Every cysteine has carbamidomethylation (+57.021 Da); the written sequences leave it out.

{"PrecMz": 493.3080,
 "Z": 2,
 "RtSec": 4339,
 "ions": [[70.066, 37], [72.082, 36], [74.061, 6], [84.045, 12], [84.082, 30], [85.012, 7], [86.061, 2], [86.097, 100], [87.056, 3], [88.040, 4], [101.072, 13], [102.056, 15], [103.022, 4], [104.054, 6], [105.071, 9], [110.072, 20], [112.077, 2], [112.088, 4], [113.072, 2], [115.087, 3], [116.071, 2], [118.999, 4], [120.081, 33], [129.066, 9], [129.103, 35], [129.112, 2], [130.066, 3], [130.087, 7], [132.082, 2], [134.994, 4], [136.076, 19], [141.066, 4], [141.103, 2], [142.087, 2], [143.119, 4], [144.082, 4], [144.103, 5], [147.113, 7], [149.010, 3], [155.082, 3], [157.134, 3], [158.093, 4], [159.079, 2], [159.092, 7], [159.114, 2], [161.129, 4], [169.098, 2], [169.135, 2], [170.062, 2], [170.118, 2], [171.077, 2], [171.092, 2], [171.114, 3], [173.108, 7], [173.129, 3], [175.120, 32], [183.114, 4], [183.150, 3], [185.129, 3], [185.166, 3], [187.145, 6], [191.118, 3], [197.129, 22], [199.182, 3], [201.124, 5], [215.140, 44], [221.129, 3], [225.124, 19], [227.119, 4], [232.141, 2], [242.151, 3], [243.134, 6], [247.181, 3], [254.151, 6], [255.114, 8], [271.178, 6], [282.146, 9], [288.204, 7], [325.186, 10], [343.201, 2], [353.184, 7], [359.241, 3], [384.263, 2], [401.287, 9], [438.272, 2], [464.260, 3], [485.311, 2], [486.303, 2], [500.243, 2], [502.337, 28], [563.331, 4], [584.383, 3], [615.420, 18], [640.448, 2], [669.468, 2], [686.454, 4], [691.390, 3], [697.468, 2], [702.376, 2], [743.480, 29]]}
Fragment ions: 74.061 = imm. T, 84.045 = imm. E-H2O, 86.097 = imm. L/I, 102.056 = a1, 112.088 = imm. R-NH3, 158.093 = y1-NH3, 175.120 = y1, 215.140 = a2, 225.124 = b2-H2O, 242.151 = internal LGA, 243.134 = b2, 271.178 = y2-NH3, 282.146 = b3-H2O, 288.204 = y2, 343.201 = internal GALT, 353.184 = b4-H2O, 384.263 = y3-NH3, 401.287 = y3, 485.311 = y4-NH3, 502.337 = y4, 615.420 = y5, 686.454 = y6, 743.480 = y7
Candidate peptides:
  ELGALTLLR	0.99
Modified residues: none
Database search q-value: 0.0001
Protein's organism: Kuenenia stuttgartiensis
Observed mass: 984.601 Da

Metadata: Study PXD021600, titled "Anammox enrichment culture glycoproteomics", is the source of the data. Organisms in this study: Candidatus Kuenenia stuttgartensis and Candidatus Brocadia sapporoensis. Bead-beating lysis, TCA precipitation, reduction/alkylation, trypsin digestion, HLB desalting, optional ZIC glycopeptide enrichment or in-gel digestion; nanoLC C18 on Q Exactive Plus, DDA top10 (MS2 17K or 140K resolution). Experimental condition: material: enrichment culture biomass. Enzyme used for proteolysis: trypsin. MS2 fragmentation method: HCD.